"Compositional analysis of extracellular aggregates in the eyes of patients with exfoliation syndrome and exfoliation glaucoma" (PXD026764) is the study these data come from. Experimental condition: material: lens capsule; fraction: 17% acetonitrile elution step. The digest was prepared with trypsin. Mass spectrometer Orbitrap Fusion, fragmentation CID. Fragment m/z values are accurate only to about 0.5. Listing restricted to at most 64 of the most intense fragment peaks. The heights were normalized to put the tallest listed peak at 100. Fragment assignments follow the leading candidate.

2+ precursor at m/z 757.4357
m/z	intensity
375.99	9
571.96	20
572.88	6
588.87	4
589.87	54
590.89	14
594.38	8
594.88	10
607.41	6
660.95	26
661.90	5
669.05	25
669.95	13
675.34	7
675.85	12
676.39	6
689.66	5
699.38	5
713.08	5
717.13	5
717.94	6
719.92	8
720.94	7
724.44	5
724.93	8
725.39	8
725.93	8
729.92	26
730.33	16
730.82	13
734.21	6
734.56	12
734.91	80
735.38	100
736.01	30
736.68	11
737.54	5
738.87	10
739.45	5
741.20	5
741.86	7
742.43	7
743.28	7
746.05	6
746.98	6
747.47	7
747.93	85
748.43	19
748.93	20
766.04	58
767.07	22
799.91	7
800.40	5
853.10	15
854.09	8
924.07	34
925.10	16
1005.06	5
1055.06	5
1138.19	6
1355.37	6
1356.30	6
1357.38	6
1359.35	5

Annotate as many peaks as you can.
375.99  y1 +K[TMT6plex]
571.96  y3 +PV
669.05  y4 +P
766.04  y5 +P
853.10  y6 +S
589.87  b4
660.95  b5 +A
1138.19  b10
729.92  b6-H2O
924.07  y7 or b8-H2O
590.89  b4 isotope
661.90  b5 isotope
669.95  y4 isotope
767.07  y5 isotope
854.09  y6 isotope

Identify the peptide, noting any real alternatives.
[TMT6plex]-SASDASPPPVK[TMT6plex] 0.98

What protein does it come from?
Basement membrane-specific heparan sulfate proteoglycan core protein (HSPG2, P98160), residues 2044 to 2054.

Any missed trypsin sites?
Missed sites: 0.

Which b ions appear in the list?
b4, b5 and b10.